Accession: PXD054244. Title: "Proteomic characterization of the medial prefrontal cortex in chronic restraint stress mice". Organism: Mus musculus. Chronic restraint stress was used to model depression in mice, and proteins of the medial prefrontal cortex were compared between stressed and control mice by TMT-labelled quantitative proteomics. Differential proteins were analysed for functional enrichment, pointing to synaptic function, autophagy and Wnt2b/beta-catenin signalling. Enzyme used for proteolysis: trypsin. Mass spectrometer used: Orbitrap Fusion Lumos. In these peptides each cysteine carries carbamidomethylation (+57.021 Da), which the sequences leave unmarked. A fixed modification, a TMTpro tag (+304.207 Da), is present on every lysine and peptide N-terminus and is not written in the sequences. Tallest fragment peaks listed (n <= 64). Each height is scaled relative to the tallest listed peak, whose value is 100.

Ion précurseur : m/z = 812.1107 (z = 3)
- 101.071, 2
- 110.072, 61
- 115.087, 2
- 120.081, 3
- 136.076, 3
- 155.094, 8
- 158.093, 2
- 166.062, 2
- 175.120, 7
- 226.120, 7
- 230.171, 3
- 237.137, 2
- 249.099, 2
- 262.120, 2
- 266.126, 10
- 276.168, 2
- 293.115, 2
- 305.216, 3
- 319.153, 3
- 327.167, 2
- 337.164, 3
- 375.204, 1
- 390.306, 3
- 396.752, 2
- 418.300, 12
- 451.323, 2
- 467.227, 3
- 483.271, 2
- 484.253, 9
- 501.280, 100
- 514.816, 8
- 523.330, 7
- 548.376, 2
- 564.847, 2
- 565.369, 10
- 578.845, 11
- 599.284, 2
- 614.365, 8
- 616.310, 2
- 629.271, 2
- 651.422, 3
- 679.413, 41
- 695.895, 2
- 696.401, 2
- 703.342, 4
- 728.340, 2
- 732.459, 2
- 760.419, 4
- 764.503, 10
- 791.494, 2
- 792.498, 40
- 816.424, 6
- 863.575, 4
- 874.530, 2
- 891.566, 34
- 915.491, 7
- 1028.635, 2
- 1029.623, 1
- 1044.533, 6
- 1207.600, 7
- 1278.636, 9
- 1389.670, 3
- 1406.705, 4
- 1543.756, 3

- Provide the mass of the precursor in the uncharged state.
  Subtract 1.00728 from the m/z and multiply the result by 3: 2433.310 Da.

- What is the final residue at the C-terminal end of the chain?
  Residue: arginine (R).

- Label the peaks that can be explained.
  175.120: y1
276.168: y2
501.280: y4
616.310: y5
703.342: y6
816.424: y7
915.491: y8
1044.533: y9
1207.600: y10
1278.636: y11
1406.705: y12
1543.756: y13
418.300: b1
565.369: b2
679.413: b3
792.498: b4
891.566: b5
1028.635: b6
514.816: b6++
578.845: b7++
614.365: b8++
695.895: b9++
760.419: b10++
158.093: y1-NH3
483.271: y4-H2O
484.253: y4-NH3
599.284: y5-NH3
1389.670: y12-NH3
390.306: a1
651.422: a3
764.503: a4
863.575: a5
226.120: internal PQ
237.137: internal VH
262.120: internal FN
266.126: internal HQ
293.115: internal YE
327.167: internal PQT
337.164: internal HQA
375.204: internal FNL
101.071: imm. Q
110.072: imm. H
120.081: imm. F
136.076: imm. Y
305.216: intact tag
696.401: b9++ iso1

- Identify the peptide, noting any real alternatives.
  LFNLVHQAYEVLSDPQTR, 99%

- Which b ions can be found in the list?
  b1, b2, b3, b4, b5, b6, b7, b8, b9 and b10.

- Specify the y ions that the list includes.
  y1, y2, y4, y5, y6, y7, y8, y9, y10, y11, y12 and y13.

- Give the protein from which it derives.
  DnaJ homolog subfamily C member 11 (Dnajc11, Q5U458), residues 58 to 75.

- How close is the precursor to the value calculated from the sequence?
  Calculated m/z 812.1065 implies an error of +5.2 ppm.